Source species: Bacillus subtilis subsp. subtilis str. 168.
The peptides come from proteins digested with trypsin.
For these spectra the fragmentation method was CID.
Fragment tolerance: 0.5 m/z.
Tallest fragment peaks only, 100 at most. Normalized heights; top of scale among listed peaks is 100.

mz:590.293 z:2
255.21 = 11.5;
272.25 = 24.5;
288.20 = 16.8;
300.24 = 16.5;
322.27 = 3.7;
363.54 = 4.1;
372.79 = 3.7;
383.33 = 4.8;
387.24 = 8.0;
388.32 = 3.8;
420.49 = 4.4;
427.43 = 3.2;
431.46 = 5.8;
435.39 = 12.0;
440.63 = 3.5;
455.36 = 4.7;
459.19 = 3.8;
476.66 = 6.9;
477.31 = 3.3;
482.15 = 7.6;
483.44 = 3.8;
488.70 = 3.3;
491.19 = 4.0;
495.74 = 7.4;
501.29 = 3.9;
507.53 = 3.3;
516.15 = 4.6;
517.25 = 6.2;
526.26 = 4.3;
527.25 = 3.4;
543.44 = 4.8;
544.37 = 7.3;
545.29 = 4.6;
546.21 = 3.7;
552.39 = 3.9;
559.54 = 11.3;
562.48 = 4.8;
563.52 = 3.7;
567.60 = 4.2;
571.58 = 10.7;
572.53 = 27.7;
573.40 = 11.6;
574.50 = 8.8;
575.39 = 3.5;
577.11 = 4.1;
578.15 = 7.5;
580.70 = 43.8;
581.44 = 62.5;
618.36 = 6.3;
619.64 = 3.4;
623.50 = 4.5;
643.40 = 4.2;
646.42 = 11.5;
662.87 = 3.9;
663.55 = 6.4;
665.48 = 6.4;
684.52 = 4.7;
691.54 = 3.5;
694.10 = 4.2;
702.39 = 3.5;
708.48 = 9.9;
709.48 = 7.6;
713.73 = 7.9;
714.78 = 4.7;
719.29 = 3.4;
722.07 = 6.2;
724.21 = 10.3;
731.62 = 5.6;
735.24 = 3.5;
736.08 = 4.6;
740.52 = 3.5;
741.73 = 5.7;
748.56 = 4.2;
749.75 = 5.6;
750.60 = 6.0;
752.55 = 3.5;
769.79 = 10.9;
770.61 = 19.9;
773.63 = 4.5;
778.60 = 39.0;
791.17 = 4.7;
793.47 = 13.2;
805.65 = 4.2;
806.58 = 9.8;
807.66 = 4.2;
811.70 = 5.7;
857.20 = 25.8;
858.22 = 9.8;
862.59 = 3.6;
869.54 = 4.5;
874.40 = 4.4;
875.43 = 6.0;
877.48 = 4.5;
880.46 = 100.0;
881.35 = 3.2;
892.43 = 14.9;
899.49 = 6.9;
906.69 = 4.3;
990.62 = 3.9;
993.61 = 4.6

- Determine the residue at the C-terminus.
  The residue is arginine (R).

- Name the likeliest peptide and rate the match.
  WLSFENDIR
Estimated probability: 99%
Next best: none in contention

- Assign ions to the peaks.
  880.46 -> y7, 581.44 -> precursor-H2O++, 272.25 -> a2, 288.20 -> y2, 300.24 -> b2, 892.43 -> b7, 793.47 -> y6, 646.42 -> y5, 387.24 -> b3, 875.43 -> b7-NH3, 993.61 -> y8, 874.40 -> b7-H2O, 881.35 -> y7 iso1

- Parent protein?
  Iron uptake system component EfeM (efeM, P39596), residues 80 to 88.

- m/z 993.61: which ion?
  Ion y8 is the peak at m/z 993.61: the last 8 residues (LSFENDIR), charge 1+.

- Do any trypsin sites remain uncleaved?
  Missed cleavages: none.

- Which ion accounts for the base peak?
  Assignment for m/z 880.46: y7, i.e. the last 7 residues (SFENDIR), charge 1+.